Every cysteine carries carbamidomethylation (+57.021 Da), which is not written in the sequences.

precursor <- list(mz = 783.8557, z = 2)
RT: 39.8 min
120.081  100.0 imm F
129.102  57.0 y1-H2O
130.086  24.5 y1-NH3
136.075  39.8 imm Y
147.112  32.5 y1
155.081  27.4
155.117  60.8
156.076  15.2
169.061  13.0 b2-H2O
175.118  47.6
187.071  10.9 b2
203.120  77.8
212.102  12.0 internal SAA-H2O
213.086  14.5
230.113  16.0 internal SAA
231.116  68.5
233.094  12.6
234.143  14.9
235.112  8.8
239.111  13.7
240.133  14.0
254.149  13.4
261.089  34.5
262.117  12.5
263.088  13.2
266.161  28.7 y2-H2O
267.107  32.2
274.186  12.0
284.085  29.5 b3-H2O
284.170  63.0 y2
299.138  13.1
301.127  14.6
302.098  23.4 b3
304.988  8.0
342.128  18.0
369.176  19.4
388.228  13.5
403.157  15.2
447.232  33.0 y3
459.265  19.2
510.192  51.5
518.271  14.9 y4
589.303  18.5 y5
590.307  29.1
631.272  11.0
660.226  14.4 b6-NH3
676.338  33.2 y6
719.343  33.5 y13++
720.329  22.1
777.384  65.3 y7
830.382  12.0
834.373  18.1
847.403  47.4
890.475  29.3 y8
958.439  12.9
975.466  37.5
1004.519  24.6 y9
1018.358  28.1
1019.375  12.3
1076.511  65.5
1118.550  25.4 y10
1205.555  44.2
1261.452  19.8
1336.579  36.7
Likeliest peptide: EGDFNNLTSAAYHK
P(correct): 99%
Runners-up: none
PTMs: none
Chemical formula: C68H99N19O24
Monoisotopic mass: 1565.7110 Da
Backbone bonds with an ion: 13 of 13
Protein: Periodic tryptophan protein 2 homolog (Pwp2, Q8BU03)

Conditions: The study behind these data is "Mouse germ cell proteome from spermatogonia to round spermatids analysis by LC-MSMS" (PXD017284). The sample originates from Mus musculus. Sample conditions: material: male germ cells; fraction: fraction 1. Enzyme used for proteolysis: trypsin. Measured on Q Exactive HF (HCD).